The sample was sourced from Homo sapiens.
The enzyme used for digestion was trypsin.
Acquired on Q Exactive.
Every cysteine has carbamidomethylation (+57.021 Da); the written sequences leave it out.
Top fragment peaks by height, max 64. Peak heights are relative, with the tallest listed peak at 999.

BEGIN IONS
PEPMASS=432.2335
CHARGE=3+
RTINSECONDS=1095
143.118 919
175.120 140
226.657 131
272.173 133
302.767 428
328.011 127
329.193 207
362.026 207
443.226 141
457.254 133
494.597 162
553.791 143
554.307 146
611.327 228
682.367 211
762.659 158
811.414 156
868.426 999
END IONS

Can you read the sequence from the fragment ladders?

Given a precursor m/z of 432.2335 and a charge of 3+, the neutral mass equals 1293.679 Da.

In the y series, reading runs from the C-terminus and begins at water plus a proton (19.018):
y1 175.120: +156.102 = R
y2 272.173: +97.053 = P
y3 329.193: +57.020 = G
y4 457.254: +128.061 = Q
y5 554.307: +97.053 = P
y6 611.327: +57.020 = G
y7 682.367: +71.040 = A
y8 811.414: +129.047 = E
y9 868.426: +57.012 = G
MH+ exceeds the last y ion by 426.26, corresponding to a gap that this step does not resolve

What the steps support is [426.26]GEAGPQGPR; they leave the rest open.

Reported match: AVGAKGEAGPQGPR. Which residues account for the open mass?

426.26: AVGAK, 426.259 by calculation
Peptide mass: 1293.679 Da (calculated).

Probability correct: 99%
Fragment assignments:
a2 143.118
y1 175.120
y2 272.173
y3 329.193
y4 457.254
y12-H2O 2+ 553.791
y5 554.307
y6 611.327
y7 682.367
y8 811.414
y9 868.426